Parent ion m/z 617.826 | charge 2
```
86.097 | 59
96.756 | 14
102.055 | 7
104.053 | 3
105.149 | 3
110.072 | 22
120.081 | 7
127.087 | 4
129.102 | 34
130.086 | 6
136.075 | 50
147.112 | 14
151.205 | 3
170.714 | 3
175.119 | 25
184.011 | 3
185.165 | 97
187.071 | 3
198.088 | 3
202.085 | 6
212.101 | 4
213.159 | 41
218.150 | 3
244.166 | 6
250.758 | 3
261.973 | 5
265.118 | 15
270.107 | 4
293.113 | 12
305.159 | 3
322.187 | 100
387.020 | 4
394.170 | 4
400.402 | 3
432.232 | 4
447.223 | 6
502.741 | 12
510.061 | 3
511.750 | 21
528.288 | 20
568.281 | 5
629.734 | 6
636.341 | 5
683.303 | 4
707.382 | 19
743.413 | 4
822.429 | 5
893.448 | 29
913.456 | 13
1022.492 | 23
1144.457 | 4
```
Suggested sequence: VLEGEAAKDFR 99%
Mods: none
Elemental formula: C54H87N15O18
Matched intensity: 63%
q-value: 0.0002
Protein match: Fimbrin (TRIADDRAFT_59479, B3S5U5)
Position in protein: 78-88
Order not shown by the fragments: G4-E5, A7-D9
Fragment assignments: L/I immonium = 86.097, E immonium = 102.055, F immonium = 120.081, y1 = 175.119, a2 = 185.165, EG internal = 187.071, b2 = 213.159, y2-NH3 = 305.159, y2 = 322.187, y8²⁺ = 447.223, y9-H2O²⁺ = 502.741, y9²⁺ = 511.750, y10²⁺ = 568.281, y5 = 636.341, y6 = 707.382, y8 = 893.448, b9 = 913.456, y9 = 1022.492

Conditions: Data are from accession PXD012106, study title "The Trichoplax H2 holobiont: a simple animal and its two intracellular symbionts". Species: Trichoplax sp. H2. Experimental condition: material: whole animals. Digestion of the proteins employed trypsin. The fragmentation method was HCD, and the measurements were made on Q Exactive.